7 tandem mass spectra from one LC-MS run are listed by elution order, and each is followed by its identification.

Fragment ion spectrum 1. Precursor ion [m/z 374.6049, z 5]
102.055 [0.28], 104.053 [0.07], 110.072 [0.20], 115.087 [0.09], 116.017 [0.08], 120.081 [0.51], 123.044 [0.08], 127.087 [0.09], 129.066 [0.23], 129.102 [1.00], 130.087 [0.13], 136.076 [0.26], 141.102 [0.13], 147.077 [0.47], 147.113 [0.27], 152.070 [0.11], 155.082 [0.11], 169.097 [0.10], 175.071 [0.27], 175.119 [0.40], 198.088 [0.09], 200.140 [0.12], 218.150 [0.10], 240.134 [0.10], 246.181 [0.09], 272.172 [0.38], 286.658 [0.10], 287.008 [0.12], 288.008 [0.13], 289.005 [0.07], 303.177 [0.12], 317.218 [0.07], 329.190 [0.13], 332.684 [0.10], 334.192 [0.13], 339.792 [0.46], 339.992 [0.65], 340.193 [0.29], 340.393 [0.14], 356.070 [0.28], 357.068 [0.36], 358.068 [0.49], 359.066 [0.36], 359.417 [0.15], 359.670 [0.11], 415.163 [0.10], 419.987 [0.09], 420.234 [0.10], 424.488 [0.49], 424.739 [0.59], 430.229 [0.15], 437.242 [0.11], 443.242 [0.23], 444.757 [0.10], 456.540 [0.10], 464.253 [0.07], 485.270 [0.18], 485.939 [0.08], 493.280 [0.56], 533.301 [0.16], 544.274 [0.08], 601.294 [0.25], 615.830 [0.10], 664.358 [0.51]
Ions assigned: 175.119 y1 +R, 444.757 y8 2+, 493.280 y9 2+ +P, 329.190 y9 3+, 615.830 y12 2+ +GST, 664.358 y13 2+ +P, 443.242 y13 3+, 485.939 y14 3+ +K, 533.301 y16 3+ +AA, 339.792 y17 5+ +P, 175.071 b2 +SS, 147.077 a2, 240.134 int PAA, 339.992 y17 5+ 13C, 340.193 y17 5+ 13C2, 340.393 y17 5+ 13C3
First choice: SSPAAKPGSTPSRPSSAKR, probability 0.90
Mass error: +0.9 ppm
Cleavages seen: 8 of 18
Protein's organism: Homo sapiens

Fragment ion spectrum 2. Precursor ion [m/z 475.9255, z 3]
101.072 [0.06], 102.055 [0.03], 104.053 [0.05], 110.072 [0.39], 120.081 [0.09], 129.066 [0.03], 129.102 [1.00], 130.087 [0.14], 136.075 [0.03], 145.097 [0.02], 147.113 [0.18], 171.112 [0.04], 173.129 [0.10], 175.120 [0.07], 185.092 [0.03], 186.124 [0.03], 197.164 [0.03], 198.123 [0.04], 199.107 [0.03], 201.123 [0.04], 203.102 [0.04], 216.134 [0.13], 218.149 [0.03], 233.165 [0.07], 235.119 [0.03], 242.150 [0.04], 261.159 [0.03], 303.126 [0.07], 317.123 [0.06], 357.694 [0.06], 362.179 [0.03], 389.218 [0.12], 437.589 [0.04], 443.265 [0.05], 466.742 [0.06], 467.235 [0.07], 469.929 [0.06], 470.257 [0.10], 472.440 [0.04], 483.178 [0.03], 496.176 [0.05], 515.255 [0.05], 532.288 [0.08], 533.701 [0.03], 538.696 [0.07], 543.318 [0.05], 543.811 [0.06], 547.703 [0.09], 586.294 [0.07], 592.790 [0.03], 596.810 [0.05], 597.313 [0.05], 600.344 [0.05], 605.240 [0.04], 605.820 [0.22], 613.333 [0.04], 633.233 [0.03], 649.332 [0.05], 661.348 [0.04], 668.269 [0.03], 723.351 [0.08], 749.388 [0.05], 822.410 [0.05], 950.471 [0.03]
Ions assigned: 147.113 y1 +K, 515.255 y5, 586.294 y6 +A, 723.351 y7 +H, 362.179 y7 2+, 822.410 y8 +V, 950.471 y9 +Q, 532.288 y10 2+ +L, 605.820 y11 2+ +F, 216.134 b2 +SK, 129.102 y1-H2O, 130.087 y1-NH3, 466.742 y9-H2O 2+, 467.235 y9-NH3 2+, 596.810 y11-H2O 2+, 597.313 y11-NH3 2+, 661.348 y12-NH3 2+, 198.123 b2-H2O, 199.107 b2-NH3, 233.165 int FL-CO, 242.150 int LQ, 261.159 int FL, 389.218 int FLQ, 101.072 immonium Q, 110.072 immonium H, 120.081 immonium F
First choice: SKFLQVHASSGHK, probability 0.99
Mass error: +1.6 ppm
Cleavages seen: 8 of 12
Protein's organism: Homo sapiens

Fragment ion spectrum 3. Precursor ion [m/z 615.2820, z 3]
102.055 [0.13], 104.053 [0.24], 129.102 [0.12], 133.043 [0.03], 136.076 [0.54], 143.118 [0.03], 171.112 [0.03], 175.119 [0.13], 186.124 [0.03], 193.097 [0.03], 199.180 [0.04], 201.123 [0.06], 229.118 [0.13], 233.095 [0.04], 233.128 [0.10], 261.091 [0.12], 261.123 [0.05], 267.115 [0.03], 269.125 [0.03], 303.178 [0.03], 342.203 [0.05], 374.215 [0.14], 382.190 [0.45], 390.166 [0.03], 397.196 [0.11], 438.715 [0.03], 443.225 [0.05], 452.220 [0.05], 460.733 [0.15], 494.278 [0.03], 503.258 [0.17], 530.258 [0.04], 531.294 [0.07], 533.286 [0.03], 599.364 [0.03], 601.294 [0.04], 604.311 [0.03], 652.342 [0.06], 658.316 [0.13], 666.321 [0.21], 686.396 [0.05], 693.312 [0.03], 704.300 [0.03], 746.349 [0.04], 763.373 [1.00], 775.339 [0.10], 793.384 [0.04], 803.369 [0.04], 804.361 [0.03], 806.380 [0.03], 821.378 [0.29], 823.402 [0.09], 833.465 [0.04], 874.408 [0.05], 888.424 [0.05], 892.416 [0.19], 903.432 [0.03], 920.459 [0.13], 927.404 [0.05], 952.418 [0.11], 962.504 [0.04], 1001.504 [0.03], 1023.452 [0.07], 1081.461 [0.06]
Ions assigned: 175.119 y1 +R, 303.178 y2 +Q, 374.215 y3 +A, 503.258 y4 +E, 666.321 y5 +Y, 763.373 y6 +P, 382.190 y6 2+, 892.416 y7 +E, 1023.452 y8 +M, 443.225 b5, 530.258 b6 +S, 601.294 b7 +A, 658.316 b8 +G, 821.378 b9 +Y, 952.418 b10 +M, 1081.461 b11 +E, 746.349 y6-NH3, 874.408 y7-H2O, 803.369 b9-H2O, 793.384 a9, 186.124 int GK, 233.095 int ME-CO, 233.128 int PY-CO, 261.091 int ME, 261.123 int PY, 390.166 int EPY, 102.055 immonium E, 104.053 immonium M, 136.076 immonium Y
First choice: AGKGESAGYMEPYEAQR, probability 0.99
Mass error: +1.9 ppm
Cleavages seen: 12 of 16
Protein's organism: Homo sapiens

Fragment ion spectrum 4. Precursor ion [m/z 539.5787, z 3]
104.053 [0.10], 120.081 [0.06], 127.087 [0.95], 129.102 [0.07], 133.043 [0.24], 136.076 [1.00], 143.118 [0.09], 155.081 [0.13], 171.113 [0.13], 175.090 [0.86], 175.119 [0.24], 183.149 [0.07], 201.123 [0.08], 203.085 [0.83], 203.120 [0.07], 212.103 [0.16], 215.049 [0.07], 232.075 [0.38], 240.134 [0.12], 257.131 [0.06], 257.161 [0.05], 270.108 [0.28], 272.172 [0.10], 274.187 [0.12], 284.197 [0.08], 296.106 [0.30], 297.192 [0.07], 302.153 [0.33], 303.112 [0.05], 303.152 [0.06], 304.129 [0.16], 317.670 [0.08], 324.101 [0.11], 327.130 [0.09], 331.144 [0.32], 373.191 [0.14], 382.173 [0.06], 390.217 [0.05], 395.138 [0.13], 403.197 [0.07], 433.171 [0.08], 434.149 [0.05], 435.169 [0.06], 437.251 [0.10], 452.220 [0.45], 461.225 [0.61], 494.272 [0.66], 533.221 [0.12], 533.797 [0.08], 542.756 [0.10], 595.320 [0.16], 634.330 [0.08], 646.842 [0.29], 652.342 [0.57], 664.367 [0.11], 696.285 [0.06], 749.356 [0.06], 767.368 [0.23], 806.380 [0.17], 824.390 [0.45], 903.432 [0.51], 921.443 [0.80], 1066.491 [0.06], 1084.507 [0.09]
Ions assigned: 175.119 y1 +R, 274.187 y2 +V, 437.251 y3 +Y, 494.272 y4 +G, 595.320 y5 +T, 652.342 y6 +G, 767.368 y7 +N(deam), 824.390 y8 +G, 921.443 y9 +P, 461.225 y9 2+, 1084.507 y10 +Y, 542.756 y10 2+, 203.085 b2 +AM, 302.153 b3 +V, 373.191 b4 +A, 533.221 b5 +C(cam), 696.285 b6 +Y, 257.161 y2-NH3, 634.330 y6-H2O, 317.670 y6-H2O 2+, 749.356 y7-H2O, 806.380 y8-H2O, 903.432 y9-H2O, 452.220 y9-H2O 2+, 1066.491 y10-H2O, 175.090 a2, 127.087 int PG-CO, 143.118 int VA-CO, 155.081 int PG, 171.113 int VA, 232.075 int AC(cam), 270.108 int PGN(deam), 296.106 int C(cam)Y-CO, 324.101 int C(cam)Y, 327.130 int PGN(deam)G, 331.144 int VAC(cam), 395.138 int AC(cam)Y, 433.171 int YPGN(deam), 104.053 immonium M, 133.043 immonium C(cam), 136.076 immonium Y
First choice: AMVAC(cam)YPGN(deam)GTGYVR, probability 0.99
Mass error: +1.2 ppm
Cleavages seen: 13 of 14

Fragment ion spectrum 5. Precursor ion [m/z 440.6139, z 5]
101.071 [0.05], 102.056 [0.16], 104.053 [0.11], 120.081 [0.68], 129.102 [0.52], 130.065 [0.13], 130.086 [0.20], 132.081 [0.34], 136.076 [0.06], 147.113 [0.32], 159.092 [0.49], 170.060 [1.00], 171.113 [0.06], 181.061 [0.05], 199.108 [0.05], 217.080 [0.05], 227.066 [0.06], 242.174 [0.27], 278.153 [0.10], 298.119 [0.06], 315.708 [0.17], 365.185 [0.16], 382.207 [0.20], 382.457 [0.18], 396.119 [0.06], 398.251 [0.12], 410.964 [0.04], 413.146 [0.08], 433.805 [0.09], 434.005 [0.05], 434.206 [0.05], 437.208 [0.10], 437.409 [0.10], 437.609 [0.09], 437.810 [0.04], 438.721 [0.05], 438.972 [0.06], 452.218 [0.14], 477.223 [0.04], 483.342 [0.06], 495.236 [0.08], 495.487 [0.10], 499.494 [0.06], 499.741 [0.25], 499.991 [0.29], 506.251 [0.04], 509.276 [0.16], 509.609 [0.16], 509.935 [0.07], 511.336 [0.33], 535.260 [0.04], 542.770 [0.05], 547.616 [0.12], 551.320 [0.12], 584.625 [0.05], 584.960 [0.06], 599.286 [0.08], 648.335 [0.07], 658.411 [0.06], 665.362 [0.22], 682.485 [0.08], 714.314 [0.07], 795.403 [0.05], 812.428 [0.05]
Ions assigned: 147.113 y1 +K, 278.153 y2 +M, 365.185 y3 +S, 452.218 y4 +S, 599.286 y5 +F, 714.314 y6 +D, 542.770 y9 2+ +LEK, 509.276 y13 3+, 547.616 y14 3+ +D, 129.102 y1-H2O, 130.086 y1-NH3, 434.206 y4-H2O, 477.223 y8-H2O 2+, 298.119 b2-NH3, 413.146 b3-NH3, 437.208 prec-NH3 5+, 101.071 immonium Q, 102.056 immonium E, 104.053 immonium M, 120.081 immonium F, 159.092 immonium W, 437.409 prec-NH3 5+ 13C, 437.609 prec-NH3 5+ 13C2, 437.810 prec-NH3 5+ 13C3, 509.609 y13 3+ 13C
First choice: WQDEDGKKQLEKDFSSMK, probability 0.99
Mass error: +0.8 ppm
Cleavages seen: 9 of 17
Protein's organism: Homo sapiens

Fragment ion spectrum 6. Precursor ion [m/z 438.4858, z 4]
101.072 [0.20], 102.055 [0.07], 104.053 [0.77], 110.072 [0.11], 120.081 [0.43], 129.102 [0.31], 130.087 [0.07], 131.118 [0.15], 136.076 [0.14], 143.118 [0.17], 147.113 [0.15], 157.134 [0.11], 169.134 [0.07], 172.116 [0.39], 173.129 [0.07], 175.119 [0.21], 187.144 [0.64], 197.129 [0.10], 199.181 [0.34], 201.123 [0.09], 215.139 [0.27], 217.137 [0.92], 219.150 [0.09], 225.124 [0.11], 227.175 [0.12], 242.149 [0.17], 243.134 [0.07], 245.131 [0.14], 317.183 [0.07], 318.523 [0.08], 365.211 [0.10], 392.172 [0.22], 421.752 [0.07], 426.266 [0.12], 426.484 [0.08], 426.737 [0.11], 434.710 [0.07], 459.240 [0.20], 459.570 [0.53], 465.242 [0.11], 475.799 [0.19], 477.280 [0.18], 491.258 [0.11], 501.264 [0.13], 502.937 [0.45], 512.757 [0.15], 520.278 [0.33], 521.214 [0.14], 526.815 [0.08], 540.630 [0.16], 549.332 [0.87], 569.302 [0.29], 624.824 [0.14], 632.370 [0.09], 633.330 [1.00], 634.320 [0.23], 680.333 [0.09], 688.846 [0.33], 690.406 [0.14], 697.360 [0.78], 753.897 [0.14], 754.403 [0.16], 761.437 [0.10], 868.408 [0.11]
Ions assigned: 175.119 y1 +R, 392.172 y3 +GC(cam), 521.214 y4 +E, 868.408 y7 +PHL, 434.710 y7 2+, 512.757 y8 2+ +R, 569.302 y9 2+ +L, 633.330 y10 2+ +Q, 697.360 y11 2+ +Q, 465.242 y11 3+, 753.897 y12 2+ +L, 502.937 y12 3+, 540.630 y13 3+ +L, 245.131 b2 +ML, 624.824 y10-NH3 2+, 688.846 y11-NH3 2+, 217.137 a2, 199.181 int LL-CO, 215.139 int LE-CO, 225.124 int LE-H2O, 227.175 int LL, 242.149 int LQ, 243.134 int LE, 101.072 immonium Q, 102.055 immonium E, 104.053 immonium M, 110.072 immonium H, 754.403 y12 2+ 13C
First choice: MLLQQLRPHLEGC(cam)R, probability 0.99
Mass error: +0.6 ppm
Cleavages seen: 10 of 13
Protein's organism: Homo sapiens

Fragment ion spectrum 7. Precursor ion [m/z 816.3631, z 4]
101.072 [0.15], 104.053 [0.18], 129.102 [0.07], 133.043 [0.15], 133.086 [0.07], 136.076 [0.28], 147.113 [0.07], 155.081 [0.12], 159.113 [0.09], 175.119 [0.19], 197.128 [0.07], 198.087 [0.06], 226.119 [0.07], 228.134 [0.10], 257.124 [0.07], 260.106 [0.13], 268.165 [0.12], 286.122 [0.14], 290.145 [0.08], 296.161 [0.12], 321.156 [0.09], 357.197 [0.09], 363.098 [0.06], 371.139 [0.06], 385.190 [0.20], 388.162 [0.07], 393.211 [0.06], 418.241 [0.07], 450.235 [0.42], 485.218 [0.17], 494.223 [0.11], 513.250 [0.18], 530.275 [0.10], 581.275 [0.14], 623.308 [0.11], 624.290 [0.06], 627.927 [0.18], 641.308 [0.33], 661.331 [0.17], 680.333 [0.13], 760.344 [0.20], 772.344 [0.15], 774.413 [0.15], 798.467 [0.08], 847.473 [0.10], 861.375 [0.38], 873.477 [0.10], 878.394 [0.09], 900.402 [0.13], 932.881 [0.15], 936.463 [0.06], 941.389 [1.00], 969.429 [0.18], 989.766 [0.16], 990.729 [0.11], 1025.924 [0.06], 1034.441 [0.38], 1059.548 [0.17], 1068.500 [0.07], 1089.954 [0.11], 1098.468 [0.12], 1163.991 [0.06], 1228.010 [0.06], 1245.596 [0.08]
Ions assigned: 175.119 y1 +R, 290.145 y2 +D, 418.241 y3 +K, 661.331 y5 +NE, 774.413 y6 +I, 873.477 y7 +V, 1059.548 y9 +GE, 530.275 y9 2+, 1245.596 y11 +GE, 623.308 y11 2+, 760.344 y13 2+ +C(cam)N, 861.375 y15 2+ +SD, 941.389 y16 2+ +C(cam), 627.927 y16 3+, 1034.441 y18 2+ +SV, 1098.468 y19 2+ +Q, 1163.991 y20 2+ +M, 1228.010 y21 2+ +Q, 989.766 y26 3+, 296.161 b3 +(pyro)-QLA, 393.211 b4 +P, 450.235 b5 +G, 581.275 b6 +M, 936.463 b9 +VQQ, 932.881 y16-NH3 2+, 1025.924 y18-NH3 2+, 1089.954 y19-NH3 2+, 197.128 a2, 268.165 a3, 155.081 int PG, 226.119 int APG, 228.134 int VQ, 257.124 int QQ, 260.106 int QM, 286.122 int PGM, 363.098 int C(cam)SD, 385.190 int PGMV, 388.162 int QQM, 513.250 int PGMVQ, 641.308 int PGMVQQ, 101.072 immonium Q, 104.053 immonium M, 133.043 immonium C(cam)
First choice: (pyro)-QLAPGMVQQMQSVC(cam)SDC(cam)NGEGEVINEKDR, probability 0.99
Mass error: +2.3 ppm
Cleavages seen: 19 of 28
Protein's organism: Homo sapiens

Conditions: Derived from Homo sapiens. Experimental condition: strain: HEK293T; medium: DMEM with 10% fetal calf serum and 2 mM glutamine; method: Q Exactive, HCD, label-free. Peptides were produced with trypsin as the protease. Which fragmentation method? HCD.